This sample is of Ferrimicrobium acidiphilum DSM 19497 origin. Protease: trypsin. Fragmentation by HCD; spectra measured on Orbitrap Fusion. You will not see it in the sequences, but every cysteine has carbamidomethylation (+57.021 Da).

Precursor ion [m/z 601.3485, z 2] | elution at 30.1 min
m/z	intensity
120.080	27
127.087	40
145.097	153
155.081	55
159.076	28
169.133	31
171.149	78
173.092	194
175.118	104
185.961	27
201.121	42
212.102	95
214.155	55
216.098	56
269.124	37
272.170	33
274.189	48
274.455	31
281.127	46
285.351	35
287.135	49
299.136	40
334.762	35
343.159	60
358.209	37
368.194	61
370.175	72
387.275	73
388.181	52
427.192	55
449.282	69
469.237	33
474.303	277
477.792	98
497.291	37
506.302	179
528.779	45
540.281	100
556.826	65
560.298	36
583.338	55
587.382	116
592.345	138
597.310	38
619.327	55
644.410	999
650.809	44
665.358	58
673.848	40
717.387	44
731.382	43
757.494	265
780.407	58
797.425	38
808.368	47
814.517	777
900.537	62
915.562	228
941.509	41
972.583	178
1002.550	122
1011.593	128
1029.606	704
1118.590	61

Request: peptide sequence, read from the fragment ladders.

For precursor m/z 601.3485 and charge 2+: neutral mass 1200.682 Da.

y fragments, read from the C-terminus, starting with one water and one proton (19.018):
y1 175.118: +156.100 = R
y2 274.189: +99.071 = V
y3 387.275: +113.086 = L/I
y4 474.303: +87.028 = S
y5 587.382: +113.079 = L/I
y6 644.410: +57.028 = G
y7 757.494: +113.084 = L/I
y8 814.517: +57.023 = G
y9 915.562: +101.045 = T
y10 972.583: +57.021 = G
y11 1029.606: +57.023 = G
From the last y ion to the whole peptide (MH+): 172.08 = possibly A + T

For the b series, read from the N-terminus and start from a proton (1.007):
b2 173.092: +172.085 = possibly A + T
b 287.135: +114.043 = a mass that would fit N, or G + G
b 388.181: +101.046 = T

What the steps support is (172.085 Da)GGTGLGLSLVR; they leave the rest open. L stands for leucine or isoleucine, which have the same mass.

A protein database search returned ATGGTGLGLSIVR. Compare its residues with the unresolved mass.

172.085 Da is AT, whose residues add up to 172.085.
Its calculated mass is 1200.683 Da, and the precursor gives 1200.682.

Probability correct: 99%
Fragment annotation: a2 = 145.097 | b2-H2O = 155.081 | TG internal = 159.076 | b2 = 173.092 | y1 = 175.118 | b3-H2O = 212.102 | TGG internal = 216.098 | b4-H2O = 269.124 | y2 = 274.189 | b4 = 287.135 | b5-H2O = 370.175 | y3 = 387.275 | b5 = 388.181 | b6-H2O = 427.192 | y9-H2O²⁺ = 449.282 | y4 = 474.303 | y10-H2O²⁺ = 477.792 | y11-H2O²⁺ = 506.302 | b7-H2O = 540.281 | y12-H2O²⁺ = 556.826 | y5 = 587.382 | precursor-H2O²⁺ = 592.345 | y6 = 644.410 | y7 = 757.494 | b10-H2O = 797.425 | y8 = 814.517 | y9 = 915.562 | y10 = 972.583 | y11-H2O = 1011.593 | y11 = 1029.606